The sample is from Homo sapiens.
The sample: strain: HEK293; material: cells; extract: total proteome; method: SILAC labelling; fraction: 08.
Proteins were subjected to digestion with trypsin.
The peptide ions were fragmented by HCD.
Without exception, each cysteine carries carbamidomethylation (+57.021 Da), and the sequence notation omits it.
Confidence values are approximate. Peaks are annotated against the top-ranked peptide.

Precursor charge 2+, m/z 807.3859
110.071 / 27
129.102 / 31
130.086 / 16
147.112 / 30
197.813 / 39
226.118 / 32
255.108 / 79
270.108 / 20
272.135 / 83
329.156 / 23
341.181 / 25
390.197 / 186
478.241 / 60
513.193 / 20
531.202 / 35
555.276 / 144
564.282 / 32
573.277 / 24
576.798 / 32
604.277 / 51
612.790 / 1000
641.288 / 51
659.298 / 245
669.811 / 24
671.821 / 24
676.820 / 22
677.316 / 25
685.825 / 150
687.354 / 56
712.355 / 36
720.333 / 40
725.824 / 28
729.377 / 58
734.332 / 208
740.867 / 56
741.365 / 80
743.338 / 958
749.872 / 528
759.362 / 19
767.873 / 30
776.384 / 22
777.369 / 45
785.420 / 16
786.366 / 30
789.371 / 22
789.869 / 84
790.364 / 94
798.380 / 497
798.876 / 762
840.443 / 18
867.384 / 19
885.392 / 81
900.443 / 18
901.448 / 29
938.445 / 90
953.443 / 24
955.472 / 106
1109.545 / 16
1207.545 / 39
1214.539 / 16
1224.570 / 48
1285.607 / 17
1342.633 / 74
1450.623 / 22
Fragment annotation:
y_1 +K: 147.112
y_4 +GGE: 390.197
y_7 +PGD: 659.298
y_9 +PE: 885.392
y_12 +PFR: 1285.607
y_13 +G: 1342.633
y_13^2: 671.821
y_14^2 +R: 749.872
b_2 +DR: 272.135
b_3 +G: 329.156
b_5 +PF: 573.277
b_6 +R: 729.377
b_8 +PE: 955.472
b_8^2: 478.241
b_10 +PG: 1109.545
b_10^2: 555.276
b_11 +D: 1224.570
b_11^2: 612.790
b_13^2 +GG: 669.811
b_14^2 +E: 734.332
y_1-H2O: 129.102
y_1-NH3: 130.086
y_7-H2O: 641.288
y_9-H2O: 867.384
y_14-H2O^2: 740.867
y_14-NH3^2: 741.365
b_2-NH3: 255.108
b_6-NH3: 712.355
b_8-NH3: 938.445
b_11-NH3: 1207.545
b_11-NH3^2: 604.277
b_14-NH3: 1450.623
b_14-NH3^2: 725.824
precursor-H2O^2: 798.380
precursor-NH3^2: 798.876
internal-PGD: 270.108
internal-PGDGGE: 513.193
Matches: {"DRGPFRPEPGDGGEK": "99%"}
Error: -1.3 ppm
Bond coverage: 10 of 14
Protein: YLP motif-containing protein 1 (YLPM1, P49750)
Organism: Homo sapiens
Neutral mass: 1612.757 Da
Stretches of unproven order: P4-F5, P7-E8, P9-G10